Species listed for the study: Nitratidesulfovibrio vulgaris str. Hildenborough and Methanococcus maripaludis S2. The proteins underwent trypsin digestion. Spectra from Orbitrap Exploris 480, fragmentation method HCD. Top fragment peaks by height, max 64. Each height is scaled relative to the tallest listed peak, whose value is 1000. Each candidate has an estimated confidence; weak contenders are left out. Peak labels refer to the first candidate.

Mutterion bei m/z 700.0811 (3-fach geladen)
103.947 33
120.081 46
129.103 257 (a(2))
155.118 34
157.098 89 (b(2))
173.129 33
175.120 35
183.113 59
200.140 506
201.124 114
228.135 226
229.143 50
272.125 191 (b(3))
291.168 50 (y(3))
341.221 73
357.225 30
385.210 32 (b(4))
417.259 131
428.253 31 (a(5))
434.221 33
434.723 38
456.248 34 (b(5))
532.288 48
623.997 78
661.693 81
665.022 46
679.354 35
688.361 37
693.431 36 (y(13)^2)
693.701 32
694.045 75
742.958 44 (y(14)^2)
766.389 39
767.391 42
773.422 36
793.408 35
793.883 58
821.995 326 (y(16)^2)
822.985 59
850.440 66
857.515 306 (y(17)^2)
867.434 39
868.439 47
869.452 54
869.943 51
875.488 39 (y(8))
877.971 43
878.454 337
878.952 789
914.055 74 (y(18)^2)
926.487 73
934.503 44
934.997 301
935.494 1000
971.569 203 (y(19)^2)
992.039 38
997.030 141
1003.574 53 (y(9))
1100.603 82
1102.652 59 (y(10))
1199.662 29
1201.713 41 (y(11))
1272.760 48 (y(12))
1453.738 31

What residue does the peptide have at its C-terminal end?
That is lysine (K).

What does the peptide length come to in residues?
Length: 21 residues.

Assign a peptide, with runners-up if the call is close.
- GVDLAGTVLAVVKKDEIVSGK, probability 99%
Looks chimeric with: NLLGLFRGDLETSFDKGGR/3 at m/z 699.04, with y(1) 175.120, b(2) 228.135, b(3) 341.221, y(4) 417.259, y(5) 532.288, y(6) 679.354, y(7) 766.389, y(8) 867.434